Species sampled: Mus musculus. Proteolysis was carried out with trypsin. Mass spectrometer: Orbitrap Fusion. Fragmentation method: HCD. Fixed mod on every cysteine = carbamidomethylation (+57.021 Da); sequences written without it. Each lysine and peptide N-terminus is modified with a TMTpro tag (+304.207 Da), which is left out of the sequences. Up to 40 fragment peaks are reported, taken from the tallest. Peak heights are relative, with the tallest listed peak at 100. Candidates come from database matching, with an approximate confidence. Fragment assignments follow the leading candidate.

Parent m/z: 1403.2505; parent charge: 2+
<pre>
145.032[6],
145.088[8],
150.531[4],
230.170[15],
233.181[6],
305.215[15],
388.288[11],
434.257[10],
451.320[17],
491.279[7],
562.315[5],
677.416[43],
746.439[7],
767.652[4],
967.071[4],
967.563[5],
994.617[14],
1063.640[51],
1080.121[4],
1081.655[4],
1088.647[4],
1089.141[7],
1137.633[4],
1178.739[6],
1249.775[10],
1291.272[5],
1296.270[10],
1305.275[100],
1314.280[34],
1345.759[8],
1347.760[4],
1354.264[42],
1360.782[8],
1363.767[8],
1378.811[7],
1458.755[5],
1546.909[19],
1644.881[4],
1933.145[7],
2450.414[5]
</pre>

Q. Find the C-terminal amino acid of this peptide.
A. K, lysine.

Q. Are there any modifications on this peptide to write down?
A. Yes, report phosphorylation on S5 and phosphorylation on S11.

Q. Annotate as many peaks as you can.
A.
b5-H3PO4 1063.640
y3 677.416
p-H3PO4++ 1354.264
y9-H3PO4 1546.909
y1 451.320
tag ion 305.215
b4 994.617
y6-H3PO4 1249.775
b1 434.257
b8-H3PO4 1360.782
y7-H3PO4 1378.811
y4-H3PO4 746.439
b2 491.279
y5-H3PO4 1178.739
b8 1458.755
b3 562.315
y13-H3PO4++ 1137.633
y6 1347.760
y9 1644.881

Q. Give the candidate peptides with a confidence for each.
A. EGAKS[+79.9663]PAEAKS[+79.9663]PEK
Match probability: 0.99
Next best: none

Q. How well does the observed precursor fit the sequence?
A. Calculated m/z 1403.2507 implies an error of -0.2 ppm.

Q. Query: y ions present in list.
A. y1, y3, y6 and y9.